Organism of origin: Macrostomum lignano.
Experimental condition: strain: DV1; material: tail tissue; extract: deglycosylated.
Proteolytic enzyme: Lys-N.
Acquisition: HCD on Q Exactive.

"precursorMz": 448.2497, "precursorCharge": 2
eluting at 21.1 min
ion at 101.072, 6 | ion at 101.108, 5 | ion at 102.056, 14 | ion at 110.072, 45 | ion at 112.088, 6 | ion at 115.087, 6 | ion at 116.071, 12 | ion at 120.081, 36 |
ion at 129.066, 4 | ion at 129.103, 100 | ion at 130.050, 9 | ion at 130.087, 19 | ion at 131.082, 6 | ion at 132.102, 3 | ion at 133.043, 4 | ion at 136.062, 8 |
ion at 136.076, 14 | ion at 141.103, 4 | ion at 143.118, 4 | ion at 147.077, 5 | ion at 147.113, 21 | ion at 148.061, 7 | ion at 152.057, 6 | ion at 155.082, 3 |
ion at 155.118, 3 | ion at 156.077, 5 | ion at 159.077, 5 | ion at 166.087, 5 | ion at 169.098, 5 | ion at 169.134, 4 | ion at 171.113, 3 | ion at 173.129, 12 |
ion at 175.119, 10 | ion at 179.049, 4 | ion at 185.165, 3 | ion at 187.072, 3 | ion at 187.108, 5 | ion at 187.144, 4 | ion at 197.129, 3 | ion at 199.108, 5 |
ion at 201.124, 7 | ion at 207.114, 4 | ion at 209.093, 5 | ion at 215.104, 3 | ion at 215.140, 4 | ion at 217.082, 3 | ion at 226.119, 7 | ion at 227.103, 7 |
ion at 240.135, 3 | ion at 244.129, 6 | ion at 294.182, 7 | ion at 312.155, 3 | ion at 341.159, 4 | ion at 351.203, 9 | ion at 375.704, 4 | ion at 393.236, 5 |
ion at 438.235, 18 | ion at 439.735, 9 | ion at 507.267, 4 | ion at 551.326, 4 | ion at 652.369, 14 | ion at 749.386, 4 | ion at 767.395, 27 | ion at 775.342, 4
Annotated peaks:
y1	147.113
y2	294.182
y3	351.203
y4	438.235
y5	551.326
y6	652.369
y7	767.395
b2	244.129
b7	749.386
y1-H2O	129.103
y1-NH3	130.087
b2-H2O	226.119
b2-NH3	227.103
a1	101.108
prec-NH3++	439.735
immonium F	120.081
Candidate sequences:
  KDTISGFK (99%)
Modified residues: none
Formula: C40H66N10O13
Error: +4.2 ppm
Intensity explained: 50%
Bonds covered: 7 of 7
Measured neutral mass: 894.485 Da